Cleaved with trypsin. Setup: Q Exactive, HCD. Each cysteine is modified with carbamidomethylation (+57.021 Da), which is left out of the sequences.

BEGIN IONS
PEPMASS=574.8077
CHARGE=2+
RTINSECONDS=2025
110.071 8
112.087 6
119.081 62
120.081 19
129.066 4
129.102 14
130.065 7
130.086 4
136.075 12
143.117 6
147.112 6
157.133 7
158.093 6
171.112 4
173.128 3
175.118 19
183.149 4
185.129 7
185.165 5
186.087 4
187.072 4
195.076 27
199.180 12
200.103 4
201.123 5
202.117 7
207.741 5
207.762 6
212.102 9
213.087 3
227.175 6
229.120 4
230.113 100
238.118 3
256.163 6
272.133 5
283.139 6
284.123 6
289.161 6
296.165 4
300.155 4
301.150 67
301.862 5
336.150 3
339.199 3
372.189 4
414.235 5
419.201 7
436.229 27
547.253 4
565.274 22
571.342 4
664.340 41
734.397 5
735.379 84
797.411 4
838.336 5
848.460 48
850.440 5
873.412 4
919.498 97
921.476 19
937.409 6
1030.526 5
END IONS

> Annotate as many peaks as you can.
imm R-NH3	112.087
imm F	120.081
int AV-CO	143.117
int AL-CO	157.133
y1-NH3	158.093
int AV	171.112
y1	175.118
int AL	185.129
int QA	200.103
a2	202.117
b2-H2O	212.102
b2-NH3	213.087
b2	230.113
int ALA	256.163
y3-NH3	272.133
y5^2	283.139
b3-NH3	284.123
y3	289.161
int AVE	300.155
b3	301.150
b4	414.235
y4-NH3	419.201
y4	436.229
y5	565.274
y6	664.340
y7	735.379
y8	848.460
y9	919.498
y10-NH3	1030.526

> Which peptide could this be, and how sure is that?
TQALAVEFGGR, 99%

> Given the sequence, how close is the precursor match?
Taking 574.8066 as the calculated m/z, the error equals +2.0 ppm.

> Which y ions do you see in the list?
y1, y3, y4, y5, y6, y7, y8 and y9.

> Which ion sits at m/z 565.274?
For m/z 565.274, the assignment is y5: the last 5 residues (EFGGR), charge 1+.